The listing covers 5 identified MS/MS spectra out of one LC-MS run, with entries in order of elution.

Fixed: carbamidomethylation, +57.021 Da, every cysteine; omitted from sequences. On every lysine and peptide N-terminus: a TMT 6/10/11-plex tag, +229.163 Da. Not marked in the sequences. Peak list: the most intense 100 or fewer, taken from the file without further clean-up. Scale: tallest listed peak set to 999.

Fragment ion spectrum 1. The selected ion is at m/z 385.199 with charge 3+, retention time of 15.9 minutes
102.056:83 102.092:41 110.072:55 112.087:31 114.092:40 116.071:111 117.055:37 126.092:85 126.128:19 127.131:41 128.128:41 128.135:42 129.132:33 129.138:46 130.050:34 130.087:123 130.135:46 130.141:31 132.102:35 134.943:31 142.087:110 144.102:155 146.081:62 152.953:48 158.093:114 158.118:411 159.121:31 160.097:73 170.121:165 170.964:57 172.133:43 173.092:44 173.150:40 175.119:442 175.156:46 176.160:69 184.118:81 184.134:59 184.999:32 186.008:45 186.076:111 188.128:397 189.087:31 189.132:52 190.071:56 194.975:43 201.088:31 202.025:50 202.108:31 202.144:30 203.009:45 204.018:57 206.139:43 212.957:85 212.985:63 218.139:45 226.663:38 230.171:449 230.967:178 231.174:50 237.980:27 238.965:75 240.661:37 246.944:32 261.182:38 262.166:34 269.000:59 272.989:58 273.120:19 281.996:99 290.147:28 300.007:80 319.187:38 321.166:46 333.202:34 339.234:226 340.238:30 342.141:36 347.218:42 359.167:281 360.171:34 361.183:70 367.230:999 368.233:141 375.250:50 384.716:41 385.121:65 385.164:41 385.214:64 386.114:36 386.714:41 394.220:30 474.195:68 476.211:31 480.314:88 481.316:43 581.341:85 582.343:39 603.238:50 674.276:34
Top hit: HIAEDS[-18.0106]DR
Assignment confidence: 85%
Alternative assignments: something else, 15%
Chemical formula: C45[13C]4H77N14[15N]O17
Assignments: 102.056 immonium E, 110.072 immonium H, 112.087 immonium R-NH3, 126.128 reporter, 127.131 reporter, 128.128 reporter, 128.135 reporter, 129.132 reporter, 129.138 reporter, 130.135 reporter, 130.141 reporter, 158.093 y1-NH3, 175.119 y1, 184.118 b1^2, 230.171 tag ion, 231.174 tag ion M+1, 240.661 b2^2, 273.120 y2-NH3, 290.147 y2, 339.234 a1, 340.238 a1 M+1, 342.141 y3-NH3, 359.167 y3, 360.171 y3 M+1, 367.230 b1, 368.233 b1 M+1, 474.195 y4, 480.314 b2, 481.316 b2 M+1, 603.238 y5, 674.276 y6

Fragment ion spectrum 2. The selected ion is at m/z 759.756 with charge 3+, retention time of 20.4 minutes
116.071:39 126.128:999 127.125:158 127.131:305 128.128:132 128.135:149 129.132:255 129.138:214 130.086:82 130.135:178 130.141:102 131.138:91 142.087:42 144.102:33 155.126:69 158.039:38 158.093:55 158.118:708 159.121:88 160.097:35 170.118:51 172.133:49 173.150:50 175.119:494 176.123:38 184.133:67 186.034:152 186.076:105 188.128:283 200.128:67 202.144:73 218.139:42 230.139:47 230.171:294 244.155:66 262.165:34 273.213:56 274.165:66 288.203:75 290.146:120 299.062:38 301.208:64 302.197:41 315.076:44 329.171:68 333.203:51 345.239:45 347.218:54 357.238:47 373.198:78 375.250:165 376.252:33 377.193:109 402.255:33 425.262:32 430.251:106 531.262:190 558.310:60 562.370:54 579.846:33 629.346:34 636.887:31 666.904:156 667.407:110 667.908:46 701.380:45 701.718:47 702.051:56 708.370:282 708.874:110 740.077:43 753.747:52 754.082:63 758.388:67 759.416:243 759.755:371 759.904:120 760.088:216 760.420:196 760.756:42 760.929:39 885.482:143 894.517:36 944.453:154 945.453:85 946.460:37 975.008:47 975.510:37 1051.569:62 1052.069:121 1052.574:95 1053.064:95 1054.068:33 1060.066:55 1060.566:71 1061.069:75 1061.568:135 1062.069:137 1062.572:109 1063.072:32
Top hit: AEQAEADKKQAEDR picked at isotope +1
Assignment confidence: 99%
Chemical formula: C87[13C]12H165N24[15N]3O33
Assignments: 126.128 reporter, 127.125 reporter, 127.131 reporter, 128.128 reporter, 128.135 reporter, 129.132 reporter, 129.138 reporter, 130.135 reporter, 130.141 reporter, 131.138 reporter, 158.093 y1-NH3, 175.119 y1, 176.123 y1 M+1, 230.171 tag ion, 273.213 a1, 290.146 y2, 301.208 b1, 402.255 a2, 430.251 b2, 558.310 b3, 629.346 b4, 666.904 y7^2, 667.407 y7^2 M+1, 667.908 y7^2 M+2, 753.747 prec-NH3^3, 754.082 prec-NH3^3 M+1, 759.416 prec^3, 759.755 prec^3 M+1, 760.088 prec^3 M+2, 760.420 prec^3 M+3, 944.453 b7, 945.453 b7 M+1, 946.460 b7 M+2, 1051.569 b13^2, 1052.069 b13^2 M+1, 1052.574 b13^2 M+2

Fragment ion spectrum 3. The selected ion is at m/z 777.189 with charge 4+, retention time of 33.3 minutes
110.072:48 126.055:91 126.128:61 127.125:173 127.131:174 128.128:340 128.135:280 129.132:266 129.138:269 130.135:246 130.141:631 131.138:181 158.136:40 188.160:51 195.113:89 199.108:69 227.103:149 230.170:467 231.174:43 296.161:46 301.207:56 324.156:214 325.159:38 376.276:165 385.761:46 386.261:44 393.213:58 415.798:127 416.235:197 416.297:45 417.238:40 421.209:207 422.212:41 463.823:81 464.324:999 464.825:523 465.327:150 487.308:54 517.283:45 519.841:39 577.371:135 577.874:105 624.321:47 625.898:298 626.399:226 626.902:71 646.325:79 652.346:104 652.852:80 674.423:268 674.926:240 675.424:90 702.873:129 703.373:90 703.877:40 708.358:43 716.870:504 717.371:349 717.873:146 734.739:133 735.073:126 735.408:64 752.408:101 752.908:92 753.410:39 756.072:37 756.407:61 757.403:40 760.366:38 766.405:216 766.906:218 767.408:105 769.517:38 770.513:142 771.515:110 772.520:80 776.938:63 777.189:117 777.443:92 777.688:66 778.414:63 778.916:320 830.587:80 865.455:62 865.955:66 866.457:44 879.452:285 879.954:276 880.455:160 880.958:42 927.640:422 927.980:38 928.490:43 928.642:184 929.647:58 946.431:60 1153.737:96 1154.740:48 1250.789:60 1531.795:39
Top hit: ADTENGEKEVPEPPPEPPKK picked at isotope +1
Assignment confidence: 99%
Chemical formula: C127[13C]16H230N28[15N]4O43
Assignments: 126.128 reporter, 127.125 reporter, 127.131 reporter, 128.128 reporter, 128.135 reporter, 129.132 reporter, 129.138 reporter, 130.135 reporter, 130.141 reporter, 131.138 reporter, 195.113 internal PP, 199.108 internal PE-CO, 227.103 internal PE, 230.170 tag ion, 231.174 tag ion M+1, 301.207 b1, 324.156 internal PEP, 325.159 internal PEP M+1, 376.276 y1, 415.798 y3^2, 416.235 b2, 416.297 y3^2 M+1, 417.238 b2 M+1, 421.209 internal PEPP, 422.212 internal PEPP M+1, 464.324 y4^2, 464.825 y4^2 M+1, 465.327 y4^2 M+2, 487.308 internal EK, 517.283 b3, 519.841 y5-H2O^2, 577.371 y6^2, 577.874 y6^2 M+1, 625.898 y7^2, 626.399 y7^2 M+1, 626.902 y7^2 M+2, 646.325 b4, 652.346 b8^2, 652.852 b8^2 M+1, 674.423 y8^2, 674.926 y8^2 M+1, 675.424 y8^2 M+2, 708.358 b9-NH3^2, 716.870 b9^2, 717.371 b9^2 M+1, 717.873 b9^2 M+2, 760.366 b5, 766.405 b10^2, 766.906 b10^2 M+1, 767.408 b10^2 M+2, 776.938 prec^4, 777.189 prec^4 M+1, 777.443 prec^4 M+2, 777.688 prec^4 M+3, 830.587 y3, 879.452 b12^2, 879.954 b12^2 M+1, 880.455 b12^2 M+2, 880.958 b12^2 M+3, 927.640 y4, 928.642 y4 M+1, 929.647 y4 M+2, 946.431 b7, 1153.737 y6, 1154.740 y6 M+1, 1250.789 y7, 1531.795 b10

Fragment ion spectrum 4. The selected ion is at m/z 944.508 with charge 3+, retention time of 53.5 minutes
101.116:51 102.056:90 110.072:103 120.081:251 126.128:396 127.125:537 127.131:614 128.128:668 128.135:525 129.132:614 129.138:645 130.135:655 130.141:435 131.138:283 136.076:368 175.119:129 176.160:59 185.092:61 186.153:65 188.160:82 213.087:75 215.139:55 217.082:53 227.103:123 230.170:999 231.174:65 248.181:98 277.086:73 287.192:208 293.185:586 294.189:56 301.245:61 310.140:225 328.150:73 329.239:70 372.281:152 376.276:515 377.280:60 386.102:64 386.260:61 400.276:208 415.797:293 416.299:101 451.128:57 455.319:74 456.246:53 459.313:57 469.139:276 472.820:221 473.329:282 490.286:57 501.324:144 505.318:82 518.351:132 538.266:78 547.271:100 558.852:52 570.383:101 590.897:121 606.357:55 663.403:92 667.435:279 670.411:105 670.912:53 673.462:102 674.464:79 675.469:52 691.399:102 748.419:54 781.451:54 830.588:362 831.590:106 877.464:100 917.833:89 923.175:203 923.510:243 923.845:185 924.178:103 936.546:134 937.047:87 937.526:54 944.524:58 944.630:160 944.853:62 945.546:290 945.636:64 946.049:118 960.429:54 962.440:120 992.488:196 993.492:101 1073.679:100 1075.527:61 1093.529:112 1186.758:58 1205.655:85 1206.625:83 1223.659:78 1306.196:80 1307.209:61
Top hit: GITW[+3.9949]GEDTLM[+15.9949]EYLENPKK
Assignment confidence: 90%
Chemical formula: C118[13C]12H206N25[15N]3O39S
Assignments: 102.056 immonium E, 126.128 reporter, 127.125 reporter, 127.131 reporter, 128.128 reporter, 128.135 reporter, 129.132 reporter, 129.138 reporter, 130.135 reporter, 130.141 reporter, 131.138 reporter, 136.076 immonium Y, 230.170 tag ion, 231.174 tag ion M+1, 287.192 b1, 372.281 a2, 376.276 y1, 377.280 y1 M+1, 400.276 b2, 415.797 y3^2, 416.299 y3^2 M+1, 472.820 y4^2, 473.329 a3, 501.324 b3, 663.403 a4, 691.399 b4, 748.419 b5, 830.588 y3, 831.590 y3 M+1, 877.464 b6, 923.175 prec-CH4SO^3, 923.510 prec-CH4SO^3 M+1, 923.845 prec-CH4SO^3 M+2, 924.178 prec-CH4SO^3 M+3, 992.488 b7, 993.492 b7 M+1, 1073.679 y5, 1075.527 b8-H2O, 1093.529 b8, 1186.758 y6, 1206.625 b9

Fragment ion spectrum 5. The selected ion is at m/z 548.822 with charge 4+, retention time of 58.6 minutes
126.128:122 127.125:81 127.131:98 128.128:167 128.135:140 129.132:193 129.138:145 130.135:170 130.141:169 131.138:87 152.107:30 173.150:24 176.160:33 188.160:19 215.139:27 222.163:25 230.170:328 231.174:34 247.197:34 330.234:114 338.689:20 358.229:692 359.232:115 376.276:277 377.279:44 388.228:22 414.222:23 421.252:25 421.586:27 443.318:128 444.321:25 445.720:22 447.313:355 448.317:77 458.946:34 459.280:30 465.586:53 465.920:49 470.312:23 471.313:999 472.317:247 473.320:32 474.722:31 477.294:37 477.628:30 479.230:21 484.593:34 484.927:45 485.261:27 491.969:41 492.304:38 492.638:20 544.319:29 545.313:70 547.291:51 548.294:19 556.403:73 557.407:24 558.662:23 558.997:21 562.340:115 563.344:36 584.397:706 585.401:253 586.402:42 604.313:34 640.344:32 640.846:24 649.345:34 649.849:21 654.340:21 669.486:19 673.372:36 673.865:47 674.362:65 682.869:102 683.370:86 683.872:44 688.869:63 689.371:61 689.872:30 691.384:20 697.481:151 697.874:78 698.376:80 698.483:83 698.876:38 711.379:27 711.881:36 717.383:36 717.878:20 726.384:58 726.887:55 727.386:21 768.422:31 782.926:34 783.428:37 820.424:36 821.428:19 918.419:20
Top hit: QLLLTPSAVVIVEDAK and a calcium ion in place of two protons (+37.947 Da), position not fixed by the fragments
Assignment confidence: 90%
Assignments: 126.128 reporter, 127.125 reporter, 127.131 reporter, 128.128 reporter, 128.135 reporter, 129.132 reporter, 129.138 reporter, 130.135 reporter, 130.141 reporter, 131.138 reporter, 215.139 internal LT, 230.170 tag ion, 231.174 tag ion M+1, 330.234 a1, 358.229 b1, 359.232 b1 M+1, 376.276 y1, 377.279 y1 M+1, 443.318 a2, 444.321 a2 M+1, 447.313 y2, 448.317 y2 M+1, 471.313 b2, 472.317 b2 M+1, 473.320 b2 M+2, 544.319 prec-H2O^4, 545.313 y3-NH3, 556.403 a3, 557.407 a3 M+1, 562.340 y3, 563.344 y3 M+1, 584.397 b3, 585.401 b3 M+1, 586.402 b3 M+2, 640.344 y10-H2O^2, 640.846 y10-H2O^2 M+1, 649.345 y10^2, 649.849 y10^2 M+1, 669.486 a4, 688.869 y11-H2O^2, 689.371 y11-H2O^2 M+1, 689.872 y11-H2O^2 M+2, 697.481 b4, 697.874 y11^2, 698.376 y11^2 M+1, 698.483 b4 M+1, 698.876 y11^2 M+2

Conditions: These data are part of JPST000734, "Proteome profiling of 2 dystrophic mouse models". Organism(s): Mus musculus. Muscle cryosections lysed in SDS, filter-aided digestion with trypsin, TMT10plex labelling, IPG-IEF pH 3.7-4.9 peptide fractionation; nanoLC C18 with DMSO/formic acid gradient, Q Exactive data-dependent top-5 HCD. The sample: strain: C57BL/6 background; material: tibialis anterior muscle; health: mixed: healthy and Duchenne muscular dystrophy models; time: 16 weeks of age; multiplexed genotypes: wild type, mdx, mdx52 (3 mice each); fraction: IEF fraction 48. Digested with trypsin. The mass spectrometer used was Q Exactive, with HCD as the fragmentation method.